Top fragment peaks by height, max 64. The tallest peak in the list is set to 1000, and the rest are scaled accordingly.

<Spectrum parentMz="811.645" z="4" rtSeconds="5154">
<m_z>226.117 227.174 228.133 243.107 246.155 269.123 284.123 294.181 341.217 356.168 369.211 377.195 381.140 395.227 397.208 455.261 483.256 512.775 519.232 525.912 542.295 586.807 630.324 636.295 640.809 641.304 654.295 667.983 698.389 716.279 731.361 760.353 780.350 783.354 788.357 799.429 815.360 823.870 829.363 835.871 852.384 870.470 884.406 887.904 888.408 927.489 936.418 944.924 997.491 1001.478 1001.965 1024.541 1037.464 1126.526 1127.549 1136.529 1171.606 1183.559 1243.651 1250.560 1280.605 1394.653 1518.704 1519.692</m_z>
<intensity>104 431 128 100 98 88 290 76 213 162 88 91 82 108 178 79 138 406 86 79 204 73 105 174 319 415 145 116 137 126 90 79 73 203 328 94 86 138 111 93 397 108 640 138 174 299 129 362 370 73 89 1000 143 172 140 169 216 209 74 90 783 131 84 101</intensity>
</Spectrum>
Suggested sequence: FAHNMDLHAVNGPGGGAGANLAFPGATGVFTFK
Assignment confidence: secure
Modified residues: none
Calculated monoisotopic mass: 3242.5720 Da
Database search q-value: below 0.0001
Organism: Nitrospira moscoviensis
Measured neutral mass: 3242.551 Da
Residues whose order the peaks leave open: F1-H3, N4-D6, H8-A9, P13-G15, G28-V29, F32-K33
Explained peaks: 226.117 internal-PGA, 228.133 internal-NL, 243.107 internal-GAN, 269.123 internal-NGP, 294.181 y2+, 356.168 b3+, 395.227 y3+, 483.256 internal-PGATGV, 512.775 y10++, 519.232 b9++, 525.912 b16+++, 542.295 y4+, 654.295 b12++, 667.983 b21+++, 698.389 y6+, 716.279 b6+, 788.357 b16++, 799.429 y7+, 815.360 b17-NH3++, 823.870 b17++, 829.363 b7+, 852.384 b18++, 870.470 y8+, 887.904 b19++, 888.408 b19++ 13C, 927.489 y9+, 936.418 b20-NH3++, 944.924 b20++, 997.491 y22++, 1001.478 b21++, 1024.541 y10+, 1037.464 b9+, 1136.529 b10+, 1171.606 y11+, 1250.560 b11+, 1518.704 b15+
Probable co-eluting peptide: LLNPGEITFC[Carbamidomethyl]VMAR/2 at m/z 810.91, with 227.174 b2+, 246.155 y2+, 341.217 b3+, 377.195 y3+, 636.295 y5+, 884.406 y7+, 1126.526 y9+, 1183.559 y10+, 1280.605 y11+, 1394.653 y12+

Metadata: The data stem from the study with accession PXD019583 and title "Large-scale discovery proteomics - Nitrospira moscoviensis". Sample source (organism): Nitrospira moscoviensis. Recorded for this sample: run type: fraction series; strain: M-1; genome: NZ_CP011801.1; material: cells; medium: NOB mineral salts medium with nitrite; setting: membrane bioreactor, steady state; extract: soluble protein fraction, high pH reversed-phase fractionated; fraction: high pH fraction 8. Proteolysis: trypsin. The instrument was Q Exactive.